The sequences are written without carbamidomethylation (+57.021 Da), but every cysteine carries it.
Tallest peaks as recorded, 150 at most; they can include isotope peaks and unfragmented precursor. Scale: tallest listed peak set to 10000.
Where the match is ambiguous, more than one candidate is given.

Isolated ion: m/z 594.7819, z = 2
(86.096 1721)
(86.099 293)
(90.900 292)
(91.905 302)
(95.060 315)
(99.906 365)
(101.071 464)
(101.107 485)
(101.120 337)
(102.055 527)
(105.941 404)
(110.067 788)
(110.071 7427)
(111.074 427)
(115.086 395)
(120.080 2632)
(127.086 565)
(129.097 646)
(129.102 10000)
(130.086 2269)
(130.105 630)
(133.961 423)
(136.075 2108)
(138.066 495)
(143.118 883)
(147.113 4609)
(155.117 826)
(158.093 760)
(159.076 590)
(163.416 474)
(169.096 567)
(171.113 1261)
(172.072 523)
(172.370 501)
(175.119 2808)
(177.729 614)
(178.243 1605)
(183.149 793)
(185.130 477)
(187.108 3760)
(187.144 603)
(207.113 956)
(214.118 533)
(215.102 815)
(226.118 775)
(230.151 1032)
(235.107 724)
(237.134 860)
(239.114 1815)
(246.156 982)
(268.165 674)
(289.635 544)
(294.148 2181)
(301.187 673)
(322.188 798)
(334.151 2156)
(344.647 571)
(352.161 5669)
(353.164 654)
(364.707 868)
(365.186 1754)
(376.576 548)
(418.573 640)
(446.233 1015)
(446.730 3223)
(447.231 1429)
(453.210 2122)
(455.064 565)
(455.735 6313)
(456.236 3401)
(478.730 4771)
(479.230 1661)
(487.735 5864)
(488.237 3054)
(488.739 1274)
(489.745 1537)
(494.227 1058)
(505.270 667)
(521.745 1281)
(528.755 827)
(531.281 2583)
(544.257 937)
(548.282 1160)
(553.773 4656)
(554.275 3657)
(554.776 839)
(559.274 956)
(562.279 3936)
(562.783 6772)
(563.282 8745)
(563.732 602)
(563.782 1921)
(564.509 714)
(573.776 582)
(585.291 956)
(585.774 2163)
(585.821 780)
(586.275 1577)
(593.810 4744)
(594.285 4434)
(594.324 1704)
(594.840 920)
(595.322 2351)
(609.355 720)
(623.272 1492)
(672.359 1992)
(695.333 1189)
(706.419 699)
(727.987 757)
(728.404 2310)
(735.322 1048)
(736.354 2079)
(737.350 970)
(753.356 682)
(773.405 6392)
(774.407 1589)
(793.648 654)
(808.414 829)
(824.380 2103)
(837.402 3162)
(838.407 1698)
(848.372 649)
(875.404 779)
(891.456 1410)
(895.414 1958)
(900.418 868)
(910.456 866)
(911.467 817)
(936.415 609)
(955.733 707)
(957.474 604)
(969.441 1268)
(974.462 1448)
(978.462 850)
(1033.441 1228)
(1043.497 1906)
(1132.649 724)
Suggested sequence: DVHTLEEAM(+15.99)K
Confidence: 99%
Elemental formula: C49H81N13O19S
Precursor mass error: +0.0 ppm
Explained intensity: 56%
Backbone bonds with an ion: 8 of 9
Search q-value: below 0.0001
What each peak is:
86.096: imm L/I
101.107: imm K
102.055: imm E
110.071: imm H
111.074: imm H iso1
129.102: y(1)-H2O
130.086: y(1)-NH3
130.105: y(1)-H2O iso1
147.113: y(1)
187.108: a(2)
215.102: b(2)
230.151: y(2)-CH4SO
294.148: y(2)
301.187: y(3)-CH4SO
334.151: b(3)-H2O
352.161: b(3)
353.164: b(3) iso1
365.186: y(3)
453.210: b(4)
455.735: y(8)-CH4SO²⁺
456.236: y(8)-CH4SO²⁺ iso1
478.730: y(8)-H2O²⁺
479.230: y(8)-H2O²⁺ iso1
487.735: y(8)²⁺
488.237: y(8)²⁺ iso1
488.739: y(8)²⁺ iso2
494.227: y(4)
528.755: y(9)-NH3²⁺
548.282: b(5)-H2O
559.274: y(5)-CH4SO
562.783: precursor-CH4SO²⁺
563.282: precursor-CH4SO²⁺ iso1
563.782: precursor-CH4SO²⁺ iso2
585.774: precursor-H2O²⁺
586.275: precursor-H2O²⁺ iso1
623.272: y(5)
672.359: y(6)-CH4SO
695.333: b(6)
736.354: y(6)
773.405: y(7)-CH4SO
774.407: y(7)-CH4SO iso1
824.380: b(7)
837.402: y(7)
838.407: y(7) iso1
895.414: b(8)
910.456: y(8)-CH4SO
911.467: y(8)-CH4SO iso1
974.462: y(8)

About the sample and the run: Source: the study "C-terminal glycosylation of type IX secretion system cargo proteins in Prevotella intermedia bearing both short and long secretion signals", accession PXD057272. Source organism: Prevotella intermedia ATCC 25611 = DSM 20706. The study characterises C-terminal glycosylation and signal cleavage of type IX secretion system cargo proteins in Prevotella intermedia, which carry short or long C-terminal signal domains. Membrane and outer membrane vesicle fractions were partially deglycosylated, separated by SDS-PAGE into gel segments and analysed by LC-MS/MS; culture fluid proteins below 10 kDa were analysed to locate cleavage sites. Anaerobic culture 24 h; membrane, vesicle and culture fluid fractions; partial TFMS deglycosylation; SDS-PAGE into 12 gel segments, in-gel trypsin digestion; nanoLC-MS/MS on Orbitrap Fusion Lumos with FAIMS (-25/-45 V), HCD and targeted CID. Conditions of this sample: strain: ATCC 25611; medium: brain-heart infusion and tryptic soy broth with hemin, vitamin K and cysteine; time: 24 h growth. The peptides come from proteins digested with trypsin. Recorded on Orbitrap Fusion Lumos.